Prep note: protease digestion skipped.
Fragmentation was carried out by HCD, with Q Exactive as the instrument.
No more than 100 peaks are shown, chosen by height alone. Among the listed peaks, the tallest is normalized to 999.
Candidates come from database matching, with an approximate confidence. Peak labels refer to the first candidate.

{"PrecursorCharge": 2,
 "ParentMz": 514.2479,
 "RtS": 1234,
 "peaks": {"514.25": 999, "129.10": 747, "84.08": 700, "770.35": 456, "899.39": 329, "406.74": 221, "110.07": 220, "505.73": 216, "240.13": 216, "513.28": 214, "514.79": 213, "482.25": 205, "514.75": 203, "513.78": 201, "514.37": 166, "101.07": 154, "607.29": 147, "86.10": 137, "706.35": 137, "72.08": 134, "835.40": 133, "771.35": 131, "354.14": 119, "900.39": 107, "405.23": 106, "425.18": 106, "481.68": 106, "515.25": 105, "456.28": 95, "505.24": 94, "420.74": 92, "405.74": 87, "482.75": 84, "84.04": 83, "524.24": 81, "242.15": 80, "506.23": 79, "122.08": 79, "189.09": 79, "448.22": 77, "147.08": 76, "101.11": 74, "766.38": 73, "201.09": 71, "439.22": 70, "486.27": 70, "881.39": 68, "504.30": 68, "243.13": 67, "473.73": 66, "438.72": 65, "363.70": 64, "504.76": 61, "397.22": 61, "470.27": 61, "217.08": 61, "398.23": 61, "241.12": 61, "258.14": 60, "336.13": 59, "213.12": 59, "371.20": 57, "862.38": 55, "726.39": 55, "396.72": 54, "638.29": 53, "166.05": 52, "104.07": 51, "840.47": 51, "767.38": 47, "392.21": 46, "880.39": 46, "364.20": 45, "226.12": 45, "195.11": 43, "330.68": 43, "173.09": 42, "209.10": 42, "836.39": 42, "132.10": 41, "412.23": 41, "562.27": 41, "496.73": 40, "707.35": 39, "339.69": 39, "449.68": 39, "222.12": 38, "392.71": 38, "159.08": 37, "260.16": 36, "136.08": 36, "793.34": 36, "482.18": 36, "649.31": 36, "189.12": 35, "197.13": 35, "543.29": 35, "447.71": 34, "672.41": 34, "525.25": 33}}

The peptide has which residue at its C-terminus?
M, that is, methionine.

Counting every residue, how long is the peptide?
The peptide has 8 residues.

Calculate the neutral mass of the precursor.
1026.481 Da, from (m/z − 1.00728) × 2.

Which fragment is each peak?
  72.08 immonium V
  84.04 immonium E-H2O
  84.08 immonium K-NH3
  101.11 a1
  136.08 immonium Y
  166.05 y1
  240.13 b2-H2O
  241.12 b2-NH3
  258.14 b2
  482.25 precursor-CH4SO++
  482.75 precursor-CH4SO++ M+1
  505.24 precursor-H2O++
  505.73 precursor-NH3++
  506.23 precursor-NH3++ M+1
  514.25 precursor++
  514.75 precursor++ M+1
  515.25 precursor++ M+2
  543.29 y5-CH4SO
  607.29 y5
  706.35 y6-CH4SO
  707.35 y6-CH4SO M+1
  770.35 y6
  771.35 y6 M+1
  835.40 y7-CH4SO
  881.39 y7-H2O
  899.39 y7
  900.39 y7 M+1

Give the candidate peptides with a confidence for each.
KEYGVREM(+15.99) (prob. 99%)
Likely interfering peptide: SEHAVNKQL [z=2] - y1 132.10, b2 217.08, y2 260.16, b3 354.14, b4 425.18, b5 524.24, b6 638.29, y6 672.41, b7 766.38